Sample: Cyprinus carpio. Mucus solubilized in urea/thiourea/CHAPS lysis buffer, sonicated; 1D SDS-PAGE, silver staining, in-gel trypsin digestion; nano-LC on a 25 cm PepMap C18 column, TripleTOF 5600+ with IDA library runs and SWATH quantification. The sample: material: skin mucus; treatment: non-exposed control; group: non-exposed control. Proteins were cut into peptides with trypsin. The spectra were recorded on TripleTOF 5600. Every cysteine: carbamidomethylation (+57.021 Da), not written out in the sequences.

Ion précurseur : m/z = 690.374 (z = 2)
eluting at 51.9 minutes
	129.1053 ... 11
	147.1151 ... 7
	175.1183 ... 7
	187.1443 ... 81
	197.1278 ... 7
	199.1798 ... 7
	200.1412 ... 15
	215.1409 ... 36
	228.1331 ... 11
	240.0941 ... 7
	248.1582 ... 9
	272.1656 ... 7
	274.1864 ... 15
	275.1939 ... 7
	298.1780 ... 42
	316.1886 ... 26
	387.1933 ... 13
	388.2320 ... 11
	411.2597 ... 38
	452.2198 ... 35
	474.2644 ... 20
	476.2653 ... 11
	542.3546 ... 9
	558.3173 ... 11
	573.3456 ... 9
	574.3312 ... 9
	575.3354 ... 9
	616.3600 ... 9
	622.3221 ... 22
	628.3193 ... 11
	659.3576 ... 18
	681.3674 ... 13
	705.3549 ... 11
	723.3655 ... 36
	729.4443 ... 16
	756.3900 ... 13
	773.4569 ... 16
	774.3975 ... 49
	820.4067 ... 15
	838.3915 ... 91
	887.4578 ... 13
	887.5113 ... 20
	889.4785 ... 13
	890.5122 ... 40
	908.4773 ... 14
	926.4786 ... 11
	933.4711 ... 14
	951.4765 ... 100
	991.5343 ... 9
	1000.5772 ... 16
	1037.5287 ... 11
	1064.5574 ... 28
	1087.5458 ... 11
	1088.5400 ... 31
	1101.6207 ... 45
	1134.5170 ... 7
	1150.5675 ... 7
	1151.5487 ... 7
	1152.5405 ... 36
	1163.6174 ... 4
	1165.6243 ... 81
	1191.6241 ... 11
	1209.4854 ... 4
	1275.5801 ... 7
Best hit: TLTLIDTGIGM[+15.9949]TK (50%); or TLTIIDTGIGM[+15.9949]TK (50%)
Matched peaks for the leading candidate: 147.1151 (y1) | 248.1582 (y2) | 452.2198 (y4) | 622.3221 (y6) | 723.3655 (y7) | 838.3915 (y8) | 951.4765 (y9) | 1064.5574 (y10) | 1165.6243 (y11) | 215.1409 (b2) | 316.1886 (b3) | 542.3546 (b5) | 705.3549 (y7-H2O) | 774.3975 (y8-CH4SO) | 933.4711 (y9-H2O) | 1101.6207 (y11-CH4SO) | 197.1278 (b2-H2O) | 298.1780 (b3-H2O) | 411.2597 (b4-H2O) | 187.1443 (a2) | 681.3674 (precursor-H2O²⁺) | 228.1331 (internal-GIG)